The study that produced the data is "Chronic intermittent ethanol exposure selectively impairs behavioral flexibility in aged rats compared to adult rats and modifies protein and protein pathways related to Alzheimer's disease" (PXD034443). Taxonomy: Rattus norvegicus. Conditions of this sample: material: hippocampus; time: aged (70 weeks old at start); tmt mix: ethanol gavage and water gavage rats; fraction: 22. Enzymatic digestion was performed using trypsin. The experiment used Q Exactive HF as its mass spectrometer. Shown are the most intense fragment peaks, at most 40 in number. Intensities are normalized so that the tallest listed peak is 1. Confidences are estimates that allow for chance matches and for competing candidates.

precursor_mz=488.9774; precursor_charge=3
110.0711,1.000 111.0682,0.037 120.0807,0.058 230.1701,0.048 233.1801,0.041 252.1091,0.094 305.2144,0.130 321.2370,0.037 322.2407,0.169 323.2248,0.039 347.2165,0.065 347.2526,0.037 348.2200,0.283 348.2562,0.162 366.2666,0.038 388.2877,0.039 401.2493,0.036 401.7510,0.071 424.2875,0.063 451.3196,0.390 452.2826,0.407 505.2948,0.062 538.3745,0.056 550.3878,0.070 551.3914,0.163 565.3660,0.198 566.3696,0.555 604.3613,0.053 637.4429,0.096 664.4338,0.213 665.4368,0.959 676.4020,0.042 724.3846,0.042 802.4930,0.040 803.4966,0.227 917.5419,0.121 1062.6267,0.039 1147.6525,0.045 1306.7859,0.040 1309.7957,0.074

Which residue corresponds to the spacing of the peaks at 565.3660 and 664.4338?
Peak-to-peak difference 99.0678; matches valine (V), residue mass 99.0684.

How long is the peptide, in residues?
It has 7 residues.

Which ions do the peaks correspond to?
| m/z | ion |
|---|---|
| 451.3196 | y1 +K(tmtpro) |
| 550.3878 | y2 +V |
| 452.2826 | b1 +(tmtpro)-F |
| 565.3660 | b2 +L |
| 664.4338 | b3 +V |
| 401.2493 | b4 2+ +H |
| 424.2875 | a1 |
| 110.0711 | Imm-H |
| 120.0807 | Imm-F |
| 305.2144 | intact tag |

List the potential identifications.
(tmtpro)-FLVHNVK(tmtpro) - secure, 99%

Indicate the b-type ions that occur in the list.
b1, b2, b3 and b4.

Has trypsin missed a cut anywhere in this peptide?
Zero.

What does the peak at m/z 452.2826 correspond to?
The ion b1 accounts for m/z 452.2826: the first residue (F), charge 1+.